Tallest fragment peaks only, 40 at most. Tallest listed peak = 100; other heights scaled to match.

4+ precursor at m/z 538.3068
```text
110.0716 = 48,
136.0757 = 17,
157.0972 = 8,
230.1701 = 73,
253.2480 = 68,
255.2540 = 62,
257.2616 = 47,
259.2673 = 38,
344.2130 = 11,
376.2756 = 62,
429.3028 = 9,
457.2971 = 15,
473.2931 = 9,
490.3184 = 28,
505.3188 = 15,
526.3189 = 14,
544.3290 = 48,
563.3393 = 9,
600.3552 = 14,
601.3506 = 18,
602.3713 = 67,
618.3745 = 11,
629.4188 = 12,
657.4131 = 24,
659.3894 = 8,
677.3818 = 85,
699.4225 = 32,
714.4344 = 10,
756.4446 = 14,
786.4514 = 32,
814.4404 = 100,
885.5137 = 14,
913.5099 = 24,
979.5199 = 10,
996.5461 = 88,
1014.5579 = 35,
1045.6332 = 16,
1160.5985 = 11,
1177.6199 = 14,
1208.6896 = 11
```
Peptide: [+229.1629]-YGLNHVTYLIEQNK[+229.1629] (99%)
Modifications: a TMT 6/10/11-plex tag on the N-terminus and a TMT 6/10/11-plex tag on K14 | Chemical formula: C93[13C]8H158N22[15N]2O27 | Matched intensity: 53% | Bond coverage: 9 of 13 | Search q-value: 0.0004 | Measured neutral mass: 2149.198 Da
Annotated peaks:
m/z 814.4404: b5
m/z 996.5461: b7-H2O
m/z 677.3818: b4
m/z 230.1701: cleaved tag
m/z 376.2756: y1
m/z 110.0716: imm(H)
m/z 1014.5579: b7
m/z 490.3184: y2
m/z 913.5099: b6
m/z 601.3506: y3-NH3
m/z 136.0757: imm(Y)
m/z 1177.6199: b8
m/z 885.5137: a6
m/z 1160.5985: b8-NH3
m/z 618.3745: y3
m/z 473.2931: y2-NH3
m/z 563.3393: b3

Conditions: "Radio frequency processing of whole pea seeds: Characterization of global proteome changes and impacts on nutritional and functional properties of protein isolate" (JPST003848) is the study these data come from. Organism: Lathyrus oleraceus subsp. oleraceus. The enzyme used for digestion was trypsin. For these measurements the instrument was Q Exactive.